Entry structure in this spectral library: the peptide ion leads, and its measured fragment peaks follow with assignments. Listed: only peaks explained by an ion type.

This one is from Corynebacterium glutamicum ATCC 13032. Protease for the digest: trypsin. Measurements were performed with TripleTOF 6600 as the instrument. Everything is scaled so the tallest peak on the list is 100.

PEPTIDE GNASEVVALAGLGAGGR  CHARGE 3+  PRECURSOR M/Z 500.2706
```text
1) (143.12,12) int(VA-CO)
2) (171.11,16) int(VA)
3) (172.07,27) b2+
4) (175.12,10) y1+
5) (217.08,16) int(SE)
6) (228.13,9) int(GLG)
7) (243.11,18) b3+
8) (272.14,15) y3-NH3+
9) (289.16,18) y3+
10) (400.19,20) y5-NH3+
11) (417.22,100) y5+
12) (558.25,10) b6+
13) (587.32,65) y7+
14) (658.36,54) y8+
15) (711.34,9) b8-NH3+
16) (771.45,16) y9+
17) (842.48,19) y10+
```
Conf.: 0.99